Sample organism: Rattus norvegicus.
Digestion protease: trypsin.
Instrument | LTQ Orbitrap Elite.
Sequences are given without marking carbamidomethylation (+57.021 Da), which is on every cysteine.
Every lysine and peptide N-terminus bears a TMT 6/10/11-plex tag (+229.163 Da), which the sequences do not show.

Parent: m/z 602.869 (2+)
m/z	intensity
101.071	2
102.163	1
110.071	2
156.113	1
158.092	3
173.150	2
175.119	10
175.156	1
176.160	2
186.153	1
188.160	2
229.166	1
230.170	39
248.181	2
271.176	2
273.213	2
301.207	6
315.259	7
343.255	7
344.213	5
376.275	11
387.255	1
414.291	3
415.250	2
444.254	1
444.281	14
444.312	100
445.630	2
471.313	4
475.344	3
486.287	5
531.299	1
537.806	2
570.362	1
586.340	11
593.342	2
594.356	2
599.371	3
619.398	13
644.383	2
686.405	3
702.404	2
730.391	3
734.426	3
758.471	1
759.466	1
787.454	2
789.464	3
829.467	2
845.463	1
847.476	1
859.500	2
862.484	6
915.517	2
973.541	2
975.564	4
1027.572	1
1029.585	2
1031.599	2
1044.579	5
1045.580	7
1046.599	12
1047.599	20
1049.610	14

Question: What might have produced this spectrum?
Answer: LQDGSVK (0.98)

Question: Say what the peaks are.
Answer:
immonium Q 101.07
cleaved tag 230.17
a1+ 315.26
b1+ 343.26
y1+ 376.28
b2+ 471.31
y2+ 475.34
b3+ 586.34
prec-NH3++ 594.36
y4+ 619.40
a5+ 702.40
b5+ 730.39
y5+ 734.43
b6+ 829.47
y6-NH3+ 845.46
y6+ 862.48

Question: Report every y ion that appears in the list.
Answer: y1, y2, y4, y5 and y6.

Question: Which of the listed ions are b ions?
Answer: b1, b2, b3, b5 and b6.

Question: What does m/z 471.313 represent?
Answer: m/z: 471.313 | Ion: b2+ | Description: the first 2 residues (LQ), charge 1+